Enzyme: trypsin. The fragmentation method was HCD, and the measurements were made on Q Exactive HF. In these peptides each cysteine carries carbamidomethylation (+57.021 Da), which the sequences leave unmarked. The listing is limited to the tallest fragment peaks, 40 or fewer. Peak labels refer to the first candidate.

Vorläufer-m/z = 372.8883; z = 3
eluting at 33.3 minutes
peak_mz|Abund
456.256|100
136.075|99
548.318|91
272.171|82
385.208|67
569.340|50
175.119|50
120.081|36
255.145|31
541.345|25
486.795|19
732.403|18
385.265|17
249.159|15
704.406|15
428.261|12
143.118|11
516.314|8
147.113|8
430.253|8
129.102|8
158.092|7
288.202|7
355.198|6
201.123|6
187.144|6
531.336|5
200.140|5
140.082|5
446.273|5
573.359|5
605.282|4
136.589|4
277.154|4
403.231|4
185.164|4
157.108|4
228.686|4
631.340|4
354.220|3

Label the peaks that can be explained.
175.12 y1 +R
272.17 y2 +P
136.59 y2 2+
548.32 y4 +YL
456.26 b4
569.34 b5 +L
732.40 b6 +Y
157.11 y1-H2O
158.09 y1-NH3
255.15 y2-NH3
428.26 a4
541.35 a5
704.41 a6
249.16 internal LY-CO
277.15 internal LY
136.08 Imm-Y

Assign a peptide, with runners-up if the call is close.
RIDALYLPR (secure)

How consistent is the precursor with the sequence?
The computed m/z is 372.8890; the error is therefore -1.8 ppm.